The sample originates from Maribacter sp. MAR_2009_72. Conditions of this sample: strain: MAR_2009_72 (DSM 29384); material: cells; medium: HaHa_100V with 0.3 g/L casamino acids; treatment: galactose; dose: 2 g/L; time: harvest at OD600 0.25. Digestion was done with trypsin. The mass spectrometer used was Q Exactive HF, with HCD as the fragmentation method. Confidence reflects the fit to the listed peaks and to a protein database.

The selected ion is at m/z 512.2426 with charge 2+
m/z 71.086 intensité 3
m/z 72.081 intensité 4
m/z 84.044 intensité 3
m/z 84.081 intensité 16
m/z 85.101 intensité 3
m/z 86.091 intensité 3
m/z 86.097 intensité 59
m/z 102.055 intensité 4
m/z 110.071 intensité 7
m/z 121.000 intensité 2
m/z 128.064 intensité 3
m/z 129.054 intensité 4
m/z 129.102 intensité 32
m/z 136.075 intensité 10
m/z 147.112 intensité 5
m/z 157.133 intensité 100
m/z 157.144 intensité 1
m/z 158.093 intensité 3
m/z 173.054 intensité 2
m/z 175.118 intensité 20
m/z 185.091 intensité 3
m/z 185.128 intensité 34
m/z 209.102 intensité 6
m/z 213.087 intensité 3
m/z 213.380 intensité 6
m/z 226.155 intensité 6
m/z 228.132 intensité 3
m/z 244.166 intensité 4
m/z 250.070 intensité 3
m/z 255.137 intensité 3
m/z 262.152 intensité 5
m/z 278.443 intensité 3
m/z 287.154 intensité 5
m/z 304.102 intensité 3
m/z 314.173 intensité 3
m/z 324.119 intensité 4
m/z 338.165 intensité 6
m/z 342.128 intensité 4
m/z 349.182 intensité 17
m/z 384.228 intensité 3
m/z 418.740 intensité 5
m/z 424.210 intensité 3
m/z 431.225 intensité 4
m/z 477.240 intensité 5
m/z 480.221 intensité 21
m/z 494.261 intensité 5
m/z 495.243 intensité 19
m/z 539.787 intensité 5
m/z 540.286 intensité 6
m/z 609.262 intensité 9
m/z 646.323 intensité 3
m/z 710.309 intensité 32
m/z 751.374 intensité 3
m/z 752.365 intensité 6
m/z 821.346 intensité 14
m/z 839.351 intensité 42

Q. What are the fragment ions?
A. {"E-H2O immonium": 84.044, "L/I immonium": 86.097, "E immonium": 102.055, "a2": 157.133, "y1-NH3": 158.093, "y1": 175.118, "b2": 185.128, "y2": 262.152, "b3": 314.173, "y3": 349.182, "y4": 480.221, "y5": 609.262, "y6": 710.309, "y7-H2O": 821.346, "y7": 839.351}

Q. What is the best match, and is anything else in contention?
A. AIETEMSSR (secure, 99%)

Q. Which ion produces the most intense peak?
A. m/z 157.133 = a2; the first 2 residues (AI), charge 1+, minus CO.

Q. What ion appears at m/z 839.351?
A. m/z 839.351 is due to y7, that is, the last 7 residues (ETEMSSR), charge 1+.